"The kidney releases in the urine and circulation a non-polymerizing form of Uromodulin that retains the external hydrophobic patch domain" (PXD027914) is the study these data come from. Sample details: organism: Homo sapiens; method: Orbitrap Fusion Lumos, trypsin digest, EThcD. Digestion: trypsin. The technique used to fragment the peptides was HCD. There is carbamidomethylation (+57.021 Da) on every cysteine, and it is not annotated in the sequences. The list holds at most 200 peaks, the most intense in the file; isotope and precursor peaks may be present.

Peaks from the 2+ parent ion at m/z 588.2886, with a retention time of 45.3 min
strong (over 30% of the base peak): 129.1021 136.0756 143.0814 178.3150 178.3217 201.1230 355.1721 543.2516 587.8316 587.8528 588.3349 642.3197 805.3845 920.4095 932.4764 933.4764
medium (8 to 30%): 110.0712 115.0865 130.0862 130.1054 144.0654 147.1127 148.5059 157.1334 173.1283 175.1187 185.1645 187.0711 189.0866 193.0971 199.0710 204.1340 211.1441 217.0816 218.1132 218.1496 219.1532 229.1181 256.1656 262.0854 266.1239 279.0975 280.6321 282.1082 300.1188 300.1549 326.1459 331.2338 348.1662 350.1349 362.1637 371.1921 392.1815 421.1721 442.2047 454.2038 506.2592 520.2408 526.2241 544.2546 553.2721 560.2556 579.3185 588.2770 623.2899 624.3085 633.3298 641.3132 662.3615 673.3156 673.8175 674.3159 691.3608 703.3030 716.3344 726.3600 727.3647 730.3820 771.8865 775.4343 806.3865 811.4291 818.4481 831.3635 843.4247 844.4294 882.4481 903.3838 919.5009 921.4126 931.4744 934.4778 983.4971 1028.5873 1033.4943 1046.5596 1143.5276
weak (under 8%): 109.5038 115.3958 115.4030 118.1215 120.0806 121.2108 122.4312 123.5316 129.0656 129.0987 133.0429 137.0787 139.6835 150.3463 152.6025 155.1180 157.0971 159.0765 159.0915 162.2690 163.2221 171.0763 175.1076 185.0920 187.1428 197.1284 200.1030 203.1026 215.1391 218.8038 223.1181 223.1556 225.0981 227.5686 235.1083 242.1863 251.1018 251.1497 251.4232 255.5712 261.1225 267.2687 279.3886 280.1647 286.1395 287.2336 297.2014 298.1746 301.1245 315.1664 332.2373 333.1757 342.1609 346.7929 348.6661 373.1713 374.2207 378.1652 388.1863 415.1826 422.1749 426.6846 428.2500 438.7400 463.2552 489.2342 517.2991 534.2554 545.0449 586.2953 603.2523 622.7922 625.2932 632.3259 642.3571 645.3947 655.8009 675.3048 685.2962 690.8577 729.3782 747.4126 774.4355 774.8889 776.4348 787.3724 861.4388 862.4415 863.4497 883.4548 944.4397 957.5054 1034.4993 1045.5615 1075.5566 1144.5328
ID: AAIDYVTSHQA (0.99)
Modifications: none
Formula: C51H78N14O18
Error: +0.7 ppm
Cleavages seen: 8 of 10
Cleavage: one end was not made by the enzyme
Peak assignments: 110.0712 immonium H, 115.0865 a2, 136.0756 immonium Y, 137.0787 immonium Y M+1, 143.0814 b2, 200.1030 y2-18, 218.1132 y2, 256.1656 b3, 300.1549 internal-AID, 326.1459 internal-TSH, 355.1721 y3, 371.1921 b4, 378.1652 internal-DYV, 392.1815 internal-IDY, 442.2047 y4, 454.2038 internal-TSHQ, 506.2592 a5, 526.2241 y5-17, 534.2554 b5, 543.2516 y5, 544.2546 y5 M+1, 624.3085 y6-18, 625.2932 y6-17, 633.3298 b6, 642.3197 y6, 787.3724 y7-18, 805.3845 y7, 806.3865 y7 M+1, 903.3838 y8-17, 920.4095 y8, 921.4126 y8 M+1, 1033.4943 y9, 1034.4993 y9 M+1